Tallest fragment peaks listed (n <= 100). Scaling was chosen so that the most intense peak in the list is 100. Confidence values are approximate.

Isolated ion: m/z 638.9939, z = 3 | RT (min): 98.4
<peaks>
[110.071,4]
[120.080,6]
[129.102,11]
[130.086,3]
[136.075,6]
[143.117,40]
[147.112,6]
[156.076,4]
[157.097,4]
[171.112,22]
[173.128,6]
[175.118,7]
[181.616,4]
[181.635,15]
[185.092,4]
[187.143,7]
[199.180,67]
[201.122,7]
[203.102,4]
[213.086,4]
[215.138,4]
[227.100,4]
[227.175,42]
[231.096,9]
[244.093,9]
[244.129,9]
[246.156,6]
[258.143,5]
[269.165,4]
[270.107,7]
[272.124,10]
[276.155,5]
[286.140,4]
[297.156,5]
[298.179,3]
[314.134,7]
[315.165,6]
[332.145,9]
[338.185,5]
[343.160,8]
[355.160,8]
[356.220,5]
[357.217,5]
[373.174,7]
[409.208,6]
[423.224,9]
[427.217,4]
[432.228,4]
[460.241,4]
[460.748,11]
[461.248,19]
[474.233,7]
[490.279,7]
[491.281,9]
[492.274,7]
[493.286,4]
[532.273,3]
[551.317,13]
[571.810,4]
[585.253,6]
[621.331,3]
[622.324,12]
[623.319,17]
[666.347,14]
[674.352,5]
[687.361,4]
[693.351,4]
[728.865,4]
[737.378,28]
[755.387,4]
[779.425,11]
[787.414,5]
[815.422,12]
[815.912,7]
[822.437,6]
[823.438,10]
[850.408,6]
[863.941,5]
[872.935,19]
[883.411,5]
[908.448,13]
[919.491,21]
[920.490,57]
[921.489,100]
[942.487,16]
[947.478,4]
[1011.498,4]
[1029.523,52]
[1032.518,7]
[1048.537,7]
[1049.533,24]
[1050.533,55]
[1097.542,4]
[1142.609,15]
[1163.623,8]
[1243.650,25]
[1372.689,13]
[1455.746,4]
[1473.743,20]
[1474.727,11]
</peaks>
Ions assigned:
- F immonium, 120.080
- y_1-H2O, 129.102
- y_1-NH3, 130.086
- Y immonium, 136.075
- a_2, 143.117
- y_1, 147.112
- b_2, 171.112
- ADG internal, 244.093
- a_3, 258.143
- DGV internal, 272.124
- y_2, 276.155
- b_3, 286.140
- TET-H2O internal, 314.134
- a_4, 315.165
- TET internal, 332.145
- b_4, 343.160
- DGVT internal, 373.174
- y_3, 423.224
- y_4, 551.317
- y_9²⁺, 571.810
- y_10²⁺, 622.324
- y_5, 666.347
- y_12-NH3²⁺, 728.865
- y_12²⁺, 737.378
- y_6, 779.425
- y_14²⁺, 815.422
- y_15-H2O²⁺, 863.941
- y_15²⁺, 872.935
- y_16²⁺, 908.448
- y_7, 942.487
- y_8-H2O, 1011.498
- y_8, 1029.523
- y_9, 1142.609
- y_10, 1243.650
- y_11, 1372.689
- y_12-H2O, 1455.746
- y_12, 1473.743
- b_14-H2O, 1474.727
First choice: VADGVTETISYLDKFEK
Confidence in the match: 0.99
Other candidates: none
Monoisotopic mass: 1913.9622 Da
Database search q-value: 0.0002
Neutral mass: 1913.960 Da

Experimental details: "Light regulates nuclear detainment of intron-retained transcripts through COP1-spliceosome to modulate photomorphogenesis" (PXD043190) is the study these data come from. The sample originates from Arabidopsis thaliana. Experimental condition: genotype: DCS3 overexpression (HA tag); treatment: immunoprecipitation bait DCS3 (HA tag). Protease: trypsin. MS/MS on Orbitrap Fusion, fragmentation by HCD.